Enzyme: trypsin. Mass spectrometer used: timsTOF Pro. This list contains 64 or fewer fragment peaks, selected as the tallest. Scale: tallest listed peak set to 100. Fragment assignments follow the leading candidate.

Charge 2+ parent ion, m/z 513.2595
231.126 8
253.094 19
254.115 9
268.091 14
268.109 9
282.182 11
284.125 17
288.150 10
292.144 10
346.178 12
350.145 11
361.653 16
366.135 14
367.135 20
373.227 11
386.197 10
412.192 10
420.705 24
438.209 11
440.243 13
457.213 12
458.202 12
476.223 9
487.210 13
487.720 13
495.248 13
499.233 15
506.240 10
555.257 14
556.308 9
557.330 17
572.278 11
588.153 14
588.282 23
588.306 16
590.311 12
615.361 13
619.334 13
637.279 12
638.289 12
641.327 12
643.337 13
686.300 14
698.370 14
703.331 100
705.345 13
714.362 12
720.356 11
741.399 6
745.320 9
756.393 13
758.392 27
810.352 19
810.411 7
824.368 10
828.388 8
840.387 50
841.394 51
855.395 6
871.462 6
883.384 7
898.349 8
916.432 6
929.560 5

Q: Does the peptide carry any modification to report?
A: Modifications to report: none.

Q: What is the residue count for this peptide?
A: Peptide length = 9 residues.

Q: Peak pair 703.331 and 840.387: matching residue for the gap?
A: The distance between the peaks is 137.056, which fits the residue mass of histidine (H), 137.059.

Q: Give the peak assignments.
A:
346.178,y3
412.192,y7-NH3^2+
420.705,y7^2+
438.209,b4
457.213,y4-H2O
458.202,y4-NH3
476.223,y8-NH3^2+
588.306,y5
686.300,y6-NH3
703.331,y6
840.387,y7
841.394,y7 isotope

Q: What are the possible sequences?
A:
- GKHDIEGNR, 95%

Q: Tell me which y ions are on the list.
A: y3, y5, y6 and y7.

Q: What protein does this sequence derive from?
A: Toxin-antitoxin biofilm protein TabA (tabA, P0AF96), residues 35 to 43.

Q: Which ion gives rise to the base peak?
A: Ion y6 is the peak at m/z 703.331: the last 6 residues (DIEGNR), charge 1+.